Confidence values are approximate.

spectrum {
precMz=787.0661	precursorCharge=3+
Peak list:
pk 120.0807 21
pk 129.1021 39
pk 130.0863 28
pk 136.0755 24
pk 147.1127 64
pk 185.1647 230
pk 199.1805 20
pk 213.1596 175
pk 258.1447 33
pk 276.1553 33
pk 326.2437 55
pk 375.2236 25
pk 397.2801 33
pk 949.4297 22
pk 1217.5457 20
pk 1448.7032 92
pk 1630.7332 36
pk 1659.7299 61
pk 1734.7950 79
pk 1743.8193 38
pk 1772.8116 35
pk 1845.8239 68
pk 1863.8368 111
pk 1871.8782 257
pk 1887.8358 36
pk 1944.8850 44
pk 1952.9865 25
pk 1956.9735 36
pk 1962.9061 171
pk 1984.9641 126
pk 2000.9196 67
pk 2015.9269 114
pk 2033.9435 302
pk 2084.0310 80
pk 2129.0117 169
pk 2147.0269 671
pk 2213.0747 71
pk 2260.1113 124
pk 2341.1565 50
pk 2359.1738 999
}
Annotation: 2359.1738 precursor | 2147.0269 y20 | 2033.9435 y19 | 1871.8782 b18 | 185.1647 a2 | 213.1596 b2 | 1962.9061 y18 | 2129.0117 y20-H2O | 1984.9641 b19 | 2260.1113 y21 | 2015.9269 y19-H2O | 1863.8368 y17 | 2084.0310 b20 | 1734.7950 y16 | 2213.0747 b21 | 1845.8239 y17-H2O | 147.1127 y1 | 326.2437 b3 | 1944.8850 y18-H2O | 129.1021 y1-H2O | 1743.8193 b17 | 1956.9735 a19 | 1630.7332 b16 | 276.1553 y2 | 258.1447 y2-H2O | 397.2801 b4 | 130.0863 y1-NH3 | 375.2236 y3 | 949.4297 b9 | 1217.5457 b12
Plausible peptides:
1) VILAVEGNDGPNAVENLQIVEK + a calcium ion in place of two protons (+37.947 Da) (site open) (confidence 90%)
Measured neutral mass: 2358.176 Da

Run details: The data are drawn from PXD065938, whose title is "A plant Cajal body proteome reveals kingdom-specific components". This sample is of Nicotiana benthamiana origin. Recorded for this sample: material: leaf nuclear fractions and isolated Cajal bodies; extract: fluorescence-activated sorted nuclei and particles, crosslink reversed; method: label-free, Orbitrap Exploris 480, top20 HCD; pooled peak list. The protease here was trypsin. Fragment peaks have been charge-reduced to 1+ wherever their charge could be determined.